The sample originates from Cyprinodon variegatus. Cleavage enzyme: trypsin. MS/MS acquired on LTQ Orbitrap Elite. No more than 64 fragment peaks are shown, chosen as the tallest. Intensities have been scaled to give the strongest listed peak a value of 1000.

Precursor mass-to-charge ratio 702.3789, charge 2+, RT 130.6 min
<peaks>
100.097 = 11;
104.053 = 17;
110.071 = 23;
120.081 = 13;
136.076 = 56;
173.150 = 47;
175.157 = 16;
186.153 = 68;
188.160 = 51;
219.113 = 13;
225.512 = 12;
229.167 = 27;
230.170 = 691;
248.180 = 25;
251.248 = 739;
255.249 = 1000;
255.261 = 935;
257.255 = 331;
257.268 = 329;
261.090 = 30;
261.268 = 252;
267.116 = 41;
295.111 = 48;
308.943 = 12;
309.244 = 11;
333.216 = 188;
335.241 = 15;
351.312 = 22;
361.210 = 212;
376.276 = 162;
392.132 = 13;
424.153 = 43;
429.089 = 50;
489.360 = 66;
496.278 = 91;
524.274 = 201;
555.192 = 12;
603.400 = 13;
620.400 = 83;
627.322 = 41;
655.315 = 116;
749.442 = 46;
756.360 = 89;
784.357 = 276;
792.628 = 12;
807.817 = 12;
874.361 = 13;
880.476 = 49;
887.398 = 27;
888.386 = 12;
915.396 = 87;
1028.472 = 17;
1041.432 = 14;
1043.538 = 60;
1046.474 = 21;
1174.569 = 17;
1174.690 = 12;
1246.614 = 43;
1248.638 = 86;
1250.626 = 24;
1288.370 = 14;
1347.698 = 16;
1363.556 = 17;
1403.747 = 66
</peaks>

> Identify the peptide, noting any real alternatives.
[TMT6plex]-MYMEMLK[TMT6plex]
Match confidence: almost certain

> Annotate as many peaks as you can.
whole tag = 230.170, b4 = 784.357, b1 = 361.210, b2 = 524.274, a1 = 333.216, y1 = 376.276, b3 = 655.315, a2 = 496.278, a4 = 756.360, b5 = 915.396, y3 = 620.400, y2 = 489.360, parent = 1403.747, y6 = 1043.538, imm. Y = 136.076, y5 = 880.476, y4 = 749.442, YME internal = 424.153, a3 = 627.322, a5 = 887.398, imm. M = 104.053, b6 = 1028.472, MEM internal = 392.132, YMEM internal = 555.192

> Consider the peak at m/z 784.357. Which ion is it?
Ion b4 is the peak at m/z 784.357: the first 4 residues (MYME), charge 1+.

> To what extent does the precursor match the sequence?
We calculate m/z 702.3787, so the error is +0.3 ppm.

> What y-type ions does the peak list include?
y1, y2, y3, y4, y5 and y6.